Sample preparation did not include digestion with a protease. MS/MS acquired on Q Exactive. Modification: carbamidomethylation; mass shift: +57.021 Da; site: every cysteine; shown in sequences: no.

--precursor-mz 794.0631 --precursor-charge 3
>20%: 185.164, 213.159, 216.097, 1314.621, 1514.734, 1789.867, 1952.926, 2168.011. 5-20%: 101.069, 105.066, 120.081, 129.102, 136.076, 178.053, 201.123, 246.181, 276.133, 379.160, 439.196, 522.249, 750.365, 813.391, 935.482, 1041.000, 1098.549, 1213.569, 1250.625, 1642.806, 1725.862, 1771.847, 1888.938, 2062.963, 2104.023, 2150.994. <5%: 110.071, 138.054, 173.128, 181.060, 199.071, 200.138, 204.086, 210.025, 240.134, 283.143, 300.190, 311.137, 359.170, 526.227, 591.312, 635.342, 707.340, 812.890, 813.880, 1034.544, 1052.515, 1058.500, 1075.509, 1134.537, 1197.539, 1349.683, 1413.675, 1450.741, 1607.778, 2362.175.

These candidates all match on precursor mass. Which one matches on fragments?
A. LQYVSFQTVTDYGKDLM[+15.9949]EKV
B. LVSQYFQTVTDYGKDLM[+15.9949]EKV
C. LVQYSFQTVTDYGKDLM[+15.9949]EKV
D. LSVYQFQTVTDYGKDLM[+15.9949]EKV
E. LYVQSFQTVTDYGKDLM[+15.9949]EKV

LVSQYFQTVTDYGKDLM[+15.9949]EKV, choice B. How many b and y ions does each candidate match? 14 for A, 19 for B, 16 for C, 17 for D and 16 for E.

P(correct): 0.99
Annotation:
* 2168.011 = y18
* 185.164 = a2
* 1952.926 = y16
* 1789.867 = y15
* 213.159 = b2
* 216.097 = int(SQ)
* 1514.734 = y13
* 1314.621 = y11
* 2104.023 = y18-CH4SO
* 379.160 = int(SQY)
* 2150.994 = y18-NH3
* 1098.549 = y9
* 1642.806 = y14
* 935.482 = y8
* 1888.938 = y16-CH4SO
* 1213.569 = y10
* 2062.963 = y17-H2O
* 136.076 = imm(Y)
* 120.081 = imm(F)
* 246.181 = y2
* 1250.625 = y11-CH4SO
* 750.365 = y6
* 813.391 = y14-NH3^2
* 276.133 = int(FQ)
* 1725.862 = y15-CH4SO
* 439.196 = int(QYF)
* 1771.847 = y15-H2O
* 201.123 = int(TV)
* 1041.000 = y17^2
* 522.249 = y4
* 635.342 = y5
* 283.143 = int(YF-CO)
* 1413.675 = y12
* 173.128 = int(TV-CO)
* 300.190 = b3
* 526.227 = int(SQYF)
* 1450.741 = y13-CH4SO
* 1075.509 = y18-H2O^2
* 1349.683 = y12-CH4SO
* 1034.544 = y9-CH4SO
* 812.890 = y14-H2O^2
* 591.312 = b5
* 311.137 = int(YF)
* 707.340 = y12^2